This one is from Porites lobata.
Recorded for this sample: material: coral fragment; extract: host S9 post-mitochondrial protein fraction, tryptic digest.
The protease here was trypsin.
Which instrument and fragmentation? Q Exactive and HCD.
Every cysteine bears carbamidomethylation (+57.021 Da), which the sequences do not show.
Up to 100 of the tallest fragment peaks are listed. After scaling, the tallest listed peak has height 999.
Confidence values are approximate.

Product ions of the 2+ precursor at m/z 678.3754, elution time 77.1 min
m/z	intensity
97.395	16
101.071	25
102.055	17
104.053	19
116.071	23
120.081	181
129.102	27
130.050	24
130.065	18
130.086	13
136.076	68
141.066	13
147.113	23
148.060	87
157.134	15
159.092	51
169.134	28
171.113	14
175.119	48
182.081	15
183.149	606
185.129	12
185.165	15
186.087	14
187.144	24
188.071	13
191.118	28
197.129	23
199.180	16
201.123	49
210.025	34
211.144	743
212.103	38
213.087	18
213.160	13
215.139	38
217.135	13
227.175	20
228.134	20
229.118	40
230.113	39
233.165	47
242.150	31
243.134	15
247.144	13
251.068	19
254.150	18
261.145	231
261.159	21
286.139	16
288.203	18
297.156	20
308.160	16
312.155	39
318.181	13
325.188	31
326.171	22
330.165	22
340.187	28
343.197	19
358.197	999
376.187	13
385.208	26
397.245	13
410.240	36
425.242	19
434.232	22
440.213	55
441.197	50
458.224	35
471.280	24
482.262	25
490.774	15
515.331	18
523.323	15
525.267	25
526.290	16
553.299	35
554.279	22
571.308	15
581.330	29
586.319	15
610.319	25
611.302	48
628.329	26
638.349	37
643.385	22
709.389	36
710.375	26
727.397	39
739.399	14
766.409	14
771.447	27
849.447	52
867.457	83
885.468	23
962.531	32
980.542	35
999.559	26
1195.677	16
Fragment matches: a1 = 101.07 | E immonium = 102.06 | y1-H2O = 130.05 | y1 = 148.06 | internal LG = 171.11 | internal IP-CO = 183.15 | internal TI-CO = 187.14 | internal TI-H2O = 197.13 | internal ID-CO = 201.12 | internal IP = 211.14 | b2-H2O = 212.10 | b2-NH3 = 213.09 | internal TI = 215.14 | internal ID = 229.12 | b2 = 230.11 | y2-H2O = 243.13 | y2 = 261.15 | internal DLG = 286.14 | internal TID-H2O = 312.16 | b3-H2O = 325.19 | b3-NH3 = 326.17 | internal TID = 330.17 | y3-H2O = 340.19 | b3 = 343.20 | y3 = 358.20 | internal DLGV = 385.21 | b4-H2O = 440.21 | b4-NH3 = 441.20 | b4 = 458.22 | y4 = 471.28 | b5-H2O = 553.30 | b5-NH3 = 554.28 | b5 = 571.31 | b6-H2O = 610.32 | b6-NH3 = 611.30 | b6 = 628.33 | b7-H2O = 709.39 | b7-NH3 = 710.38 | b7 = 727.40 | b8-H2O = 766.41 | b9-H2O = 867.46 | b9 = 885.47 | b10-H2O = 980.54
Proposed peptides:
- QTIDLGVGTIPLE: almost certain, 99%
Mass error: +1.4 ppm
Intensity explained: 72%
Bonds covered: 10 of 12
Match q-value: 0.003
Neutral mass: 1354.736 Da
Specificity: one end was not made by the enzyme